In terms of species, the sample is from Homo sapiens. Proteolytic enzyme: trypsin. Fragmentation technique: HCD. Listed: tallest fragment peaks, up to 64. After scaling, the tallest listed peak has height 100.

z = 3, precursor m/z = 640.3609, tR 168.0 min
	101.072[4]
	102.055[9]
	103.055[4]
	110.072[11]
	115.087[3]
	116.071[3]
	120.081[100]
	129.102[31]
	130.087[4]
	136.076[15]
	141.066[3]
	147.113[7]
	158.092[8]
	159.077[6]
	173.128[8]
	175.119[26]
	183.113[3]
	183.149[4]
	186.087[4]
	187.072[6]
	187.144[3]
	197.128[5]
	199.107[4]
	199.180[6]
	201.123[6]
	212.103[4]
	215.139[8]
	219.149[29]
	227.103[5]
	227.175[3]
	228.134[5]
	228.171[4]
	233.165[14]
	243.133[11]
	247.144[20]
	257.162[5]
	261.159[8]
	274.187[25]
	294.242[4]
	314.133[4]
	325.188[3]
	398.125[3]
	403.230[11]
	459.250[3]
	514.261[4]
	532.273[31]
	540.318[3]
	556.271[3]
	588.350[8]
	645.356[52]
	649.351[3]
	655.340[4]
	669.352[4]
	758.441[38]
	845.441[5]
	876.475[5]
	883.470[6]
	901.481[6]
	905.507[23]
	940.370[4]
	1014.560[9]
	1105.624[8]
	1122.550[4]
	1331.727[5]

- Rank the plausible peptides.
  VFVKNPESLFLLEEVR (confidence 99%)

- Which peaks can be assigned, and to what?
  175.119 y1; 274.187 y2; 403.230 y3; 532.273 y4; 645.356 y5; 758.441 y6; 905.507 y7; 1105.624 y9; 1331.727 y11; 247.144 b2; 588.350 b5; 901.481 b8; 1014.560 b9; 158.092 y1-17; 257.162 y2-17; 514.261 y4-18; 883.470 b8-18; 219.149 a2; 173.128 int SL-28; 183.113 int SL-18; 199.107 int PE-28; 199.180 int LL-28; 201.123 int SL; 212.103 int NP; 215.139 int LE-28; 227.103 int PE; 227.175 int LL; 228.171 int VK; 233.165 int LF-28; 243.133 int LE; 261.159 int LF; 314.133 int PES; 102.055 immonium E; 120.081 immonium F

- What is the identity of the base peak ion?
  At m/z 120.081: immonium F, corresponding to the immonium ion of phenylalanine.

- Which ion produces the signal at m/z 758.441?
  That's y6 at m/z 758.441, in other words the last 6 residues (LLEEVR), charge 1+.

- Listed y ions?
  y1, y2, y3, y4, y5, y6, y7, y9 and y11.